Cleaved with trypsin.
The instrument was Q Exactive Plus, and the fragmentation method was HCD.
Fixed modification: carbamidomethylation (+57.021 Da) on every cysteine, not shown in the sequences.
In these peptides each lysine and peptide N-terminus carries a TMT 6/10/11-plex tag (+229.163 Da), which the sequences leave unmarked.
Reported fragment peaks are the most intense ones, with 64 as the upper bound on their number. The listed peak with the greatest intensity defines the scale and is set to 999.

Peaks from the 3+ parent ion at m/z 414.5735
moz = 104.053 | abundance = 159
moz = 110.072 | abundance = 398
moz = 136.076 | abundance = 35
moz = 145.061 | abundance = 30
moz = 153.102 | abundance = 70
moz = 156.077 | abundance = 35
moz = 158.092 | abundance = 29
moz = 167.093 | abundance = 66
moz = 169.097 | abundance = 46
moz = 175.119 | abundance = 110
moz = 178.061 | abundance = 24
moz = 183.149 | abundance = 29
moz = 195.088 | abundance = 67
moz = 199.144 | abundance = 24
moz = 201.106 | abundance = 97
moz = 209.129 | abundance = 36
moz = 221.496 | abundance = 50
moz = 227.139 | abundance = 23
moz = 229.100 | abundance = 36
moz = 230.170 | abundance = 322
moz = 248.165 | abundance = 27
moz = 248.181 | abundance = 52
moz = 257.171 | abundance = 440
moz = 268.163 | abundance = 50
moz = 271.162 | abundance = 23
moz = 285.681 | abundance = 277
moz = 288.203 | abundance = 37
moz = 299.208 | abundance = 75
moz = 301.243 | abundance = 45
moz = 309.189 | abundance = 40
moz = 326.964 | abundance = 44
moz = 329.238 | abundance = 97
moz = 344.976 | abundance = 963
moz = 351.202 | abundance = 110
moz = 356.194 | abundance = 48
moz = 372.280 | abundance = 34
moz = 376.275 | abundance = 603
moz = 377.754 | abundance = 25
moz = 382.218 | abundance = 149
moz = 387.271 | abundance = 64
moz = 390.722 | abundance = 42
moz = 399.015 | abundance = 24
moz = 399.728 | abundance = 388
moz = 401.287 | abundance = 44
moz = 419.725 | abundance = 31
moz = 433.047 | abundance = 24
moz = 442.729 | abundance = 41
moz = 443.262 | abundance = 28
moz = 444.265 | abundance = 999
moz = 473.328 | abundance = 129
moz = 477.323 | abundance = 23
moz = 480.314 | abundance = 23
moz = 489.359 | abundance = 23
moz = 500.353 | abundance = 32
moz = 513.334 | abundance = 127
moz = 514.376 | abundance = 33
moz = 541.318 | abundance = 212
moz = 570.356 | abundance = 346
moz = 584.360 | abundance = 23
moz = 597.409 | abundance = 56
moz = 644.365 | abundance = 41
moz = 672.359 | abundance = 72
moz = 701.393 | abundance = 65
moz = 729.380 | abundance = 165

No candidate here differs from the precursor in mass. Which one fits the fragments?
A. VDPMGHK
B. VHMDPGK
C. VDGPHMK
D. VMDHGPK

Select A (VDPMGHK). b and y ion matches: 13 for A, 2 for B, 5 for C and 3 for D.

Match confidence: 0.99
Ions assigned: 444.27 -> b2, 376.28 -> y1, 257.17 -> y2++, 110.07 -> Imm-H, 399.73 -> y5++, 570.36 -> y3, 230.17 -> cleaved tag, 285.68 -> y3++, 541.32 -> b3, 729.38 -> b5, 104.05 -> Imm-M, 513.33 -> y2, 351.20 -> y4++, 329.24 -> b1, 201.11 -> internal-PM-CO, 672.36 -> b4, 195.09 -> internal-GH, 167.09 -> internal-GH-CO, 701.39 -> y4, 301.24 -> a1, 644.37 -> a4, 229.10 -> internal-PM